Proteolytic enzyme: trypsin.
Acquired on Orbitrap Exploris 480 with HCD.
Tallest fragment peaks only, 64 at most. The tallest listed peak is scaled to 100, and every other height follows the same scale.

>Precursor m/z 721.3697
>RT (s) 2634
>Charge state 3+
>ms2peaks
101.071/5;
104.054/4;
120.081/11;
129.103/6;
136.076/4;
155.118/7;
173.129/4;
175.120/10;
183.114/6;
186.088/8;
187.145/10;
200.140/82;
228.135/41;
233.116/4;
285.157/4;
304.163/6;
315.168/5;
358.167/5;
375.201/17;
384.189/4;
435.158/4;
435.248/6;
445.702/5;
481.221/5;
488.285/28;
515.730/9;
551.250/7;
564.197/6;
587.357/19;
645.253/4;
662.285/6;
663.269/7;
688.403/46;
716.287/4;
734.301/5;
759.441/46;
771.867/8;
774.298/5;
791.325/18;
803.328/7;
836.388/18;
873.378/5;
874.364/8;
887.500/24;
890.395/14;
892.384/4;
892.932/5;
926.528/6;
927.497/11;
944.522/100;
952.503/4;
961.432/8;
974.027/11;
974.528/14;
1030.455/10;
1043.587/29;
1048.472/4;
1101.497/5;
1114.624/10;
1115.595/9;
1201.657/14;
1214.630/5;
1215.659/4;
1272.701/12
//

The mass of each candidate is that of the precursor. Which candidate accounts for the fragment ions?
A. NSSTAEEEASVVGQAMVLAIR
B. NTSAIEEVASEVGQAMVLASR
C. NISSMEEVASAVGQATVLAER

C, NISSMEEVASAVGQATVLAER. Ion matches (b and y): 1 for A, 1 for B and 20 for C.

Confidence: confident, 99%
Labelled peaks: 101.07 Q immonium; 104.05 M immonium; 175.12 y(1); 186.09 GQ internal; 200.14 a(2); 228.14 b(2); 285.16 VGQ internal; 304.16 y(2); 315.17 b(3); 375.20 y(3); 384.19 b(4)-H2O; 435.16 SSME internal; 435.25 y(8)-H2O^2; 488.29 y(4); 587.36 y(5); 645.25 b(6)-NH3; 662.29 b(6); 688.40 y(6); 759.44 y(7); 774.30 b(7)-NH3; 791.33 b(7); 873.38 b(8)-NH3; 887.50 y(8); 890.40 b(8); 927.50 y(9)-NH3; 944.52 y(9); 961.43 b(9); 1030.46 b(10)-H2O; 1043.59 y(10); 1048.47 b(10); 1101.50 b(11)-H2O; 1114.62 y(11); 1201.66 y(12); 1272.70 y(13)